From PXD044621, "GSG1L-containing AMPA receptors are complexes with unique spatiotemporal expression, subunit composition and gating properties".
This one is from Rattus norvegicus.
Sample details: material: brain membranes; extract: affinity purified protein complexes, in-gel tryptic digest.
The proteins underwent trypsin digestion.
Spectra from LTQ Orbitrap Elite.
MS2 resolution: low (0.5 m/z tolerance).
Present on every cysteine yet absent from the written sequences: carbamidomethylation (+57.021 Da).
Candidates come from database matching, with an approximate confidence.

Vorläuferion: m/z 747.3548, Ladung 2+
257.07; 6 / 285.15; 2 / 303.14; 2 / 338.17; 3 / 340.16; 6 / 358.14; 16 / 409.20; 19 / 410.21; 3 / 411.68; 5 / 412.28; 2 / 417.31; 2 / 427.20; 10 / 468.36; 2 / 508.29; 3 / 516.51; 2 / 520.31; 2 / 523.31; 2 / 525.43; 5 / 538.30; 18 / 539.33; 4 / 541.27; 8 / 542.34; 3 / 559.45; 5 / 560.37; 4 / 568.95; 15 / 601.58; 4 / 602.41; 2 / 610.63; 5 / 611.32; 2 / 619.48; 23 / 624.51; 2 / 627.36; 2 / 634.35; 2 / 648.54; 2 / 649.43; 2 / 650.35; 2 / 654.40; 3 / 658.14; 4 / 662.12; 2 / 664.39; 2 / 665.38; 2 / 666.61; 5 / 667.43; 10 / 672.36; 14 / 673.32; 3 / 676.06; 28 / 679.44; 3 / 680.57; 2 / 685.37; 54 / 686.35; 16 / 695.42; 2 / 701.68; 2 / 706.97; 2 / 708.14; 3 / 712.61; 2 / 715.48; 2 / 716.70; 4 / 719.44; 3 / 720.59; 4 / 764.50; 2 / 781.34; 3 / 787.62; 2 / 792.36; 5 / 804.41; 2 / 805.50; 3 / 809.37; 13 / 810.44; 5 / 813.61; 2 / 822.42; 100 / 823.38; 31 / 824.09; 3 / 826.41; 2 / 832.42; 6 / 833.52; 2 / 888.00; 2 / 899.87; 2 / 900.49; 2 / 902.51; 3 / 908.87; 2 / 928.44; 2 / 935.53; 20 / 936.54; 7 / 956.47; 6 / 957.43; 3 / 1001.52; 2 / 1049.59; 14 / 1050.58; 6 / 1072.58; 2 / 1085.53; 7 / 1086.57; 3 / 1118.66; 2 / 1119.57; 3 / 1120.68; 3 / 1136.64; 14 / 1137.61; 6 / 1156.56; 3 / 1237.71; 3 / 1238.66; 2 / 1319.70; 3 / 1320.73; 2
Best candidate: (+27.99)-DITSNIHFEAYR (0.90)
Mods: formylation on the N-terminus | Chemical formula: C66H96N18O22 | Precursor error: +0.3 ppm | Intensity explained: 76% | Backbone bonds with an ion: 11 of 11 | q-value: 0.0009 | Neutral mass: 1492.695 Da | Residues the ladder does not order: none
Peak labels:
b2	257.07
y2	338.17
b3-H2O	340.16
b3	358.14
y3	409.20
y3 13C	410.21
b4-H2O	427.20
y4-H2O	520.31
y4	538.30
y4 13C	539.33
b5-H2O	541.27
y9 2+	568.95
y10 2+	619.48
b6-H2O	654.40
b6	672.36
b6 13C	673.32
y11 2+	676.06
y5	685.37
y5 13C	686.35
b7-NH3	792.36
y6-H2O	804.41
b7	809.37
b7 13C	810.44
y6	822.42
y6 13C	823.38
a8	928.44
y7	935.53
y7 13C	936.54
b8	956.47
b8 13C	957.43
y8	1049.59
y8 13C	1050.58
b9	1085.53
b9 13C	1086.57
y9-NH3	1119.57
y9-NH3 13C	1120.68
y9	1136.64
y9 13C	1137.61
b10	1156.56
y10	1237.71
y10 13C	1238.66
b11	1319.70
b11 13C	1320.73